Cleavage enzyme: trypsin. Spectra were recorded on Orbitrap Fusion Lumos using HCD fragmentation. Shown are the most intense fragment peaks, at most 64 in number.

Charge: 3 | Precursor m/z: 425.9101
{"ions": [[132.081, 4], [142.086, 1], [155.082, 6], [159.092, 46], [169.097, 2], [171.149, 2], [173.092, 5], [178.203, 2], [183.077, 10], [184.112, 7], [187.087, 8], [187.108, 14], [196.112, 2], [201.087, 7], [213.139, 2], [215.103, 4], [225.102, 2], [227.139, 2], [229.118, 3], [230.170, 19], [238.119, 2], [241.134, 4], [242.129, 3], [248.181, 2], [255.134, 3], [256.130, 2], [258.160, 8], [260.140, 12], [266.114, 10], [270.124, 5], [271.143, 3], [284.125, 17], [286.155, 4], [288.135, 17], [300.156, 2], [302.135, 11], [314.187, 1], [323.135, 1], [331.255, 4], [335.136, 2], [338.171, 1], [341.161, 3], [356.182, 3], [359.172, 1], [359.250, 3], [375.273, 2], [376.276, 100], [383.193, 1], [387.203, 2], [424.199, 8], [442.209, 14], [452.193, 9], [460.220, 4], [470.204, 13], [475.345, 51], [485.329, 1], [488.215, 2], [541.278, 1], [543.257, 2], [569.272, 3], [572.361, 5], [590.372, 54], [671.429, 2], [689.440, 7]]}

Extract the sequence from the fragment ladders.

The precursor sits at m/z 425.9101 with charge 3+, so the neutral mass is 1274.708 Da.

Stepping through the y ions from the C-terminus, beginning from water plus a proton (19.018):
y1 376.276: +357.258 = K(+229.16)
y2 475.345: +99.069 = V
y3 590.372: +115.027 = D
y4 689.440: +99.068 = V
From: last y ion; to: whole peptide (MH+); difference: 586.28 = a gap that this step does not resolve

b fragments, read from the N-terminus, starting with one proton (1.007):
b2 201.087: +200.080 = a gap that fits A + E (order open)
b3 302.135: +101.048 = T
b4 488.215: +186.080 = W

Joining the ladders at b 488.215 and y 689.440: 99.07 = V

Putting the steps together: (200.080 Da)TWVVDVK(+229.16). This is not a full sequence.

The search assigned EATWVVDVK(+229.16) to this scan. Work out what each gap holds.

- EA: calculated 200.080, observed 200.080
Total: 1274.707 Da calculated, 1274.708 Da from the precursor.

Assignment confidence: 99%
Peak assignments: 376.276 = y1 +K(+229.16), 475.345 = y2 +V, 590.372 = y3 +D, 689.440 = y4 +V, 201.087 = b2 +EA, 302.135 = b3 +T, 488.215 = b4 +W, 359.250 = y1-NH3, 572.361 = y3-H2O, 671.429 = y4-H2O, 183.077 = b2-H2O, 284.125 = b3-H2O, 470.204 = b4-H2O, 569.272 = b5-H2O, 173.092 = a2, 460.220 = a4, 187.108 = int. VD-CO, 215.103 = int. VD, 258.160 = int. WV-CO, 260.140 = int. TW-CO, 270.124 = int. TW-H2O, 286.155 = int. WV, 288.135 = int. TW, 341.161 = int. ATW-H2O, 359.172 = int. ATW, 387.203 = int. TWV, 159.092 = W immonium, 230.170 = intact tag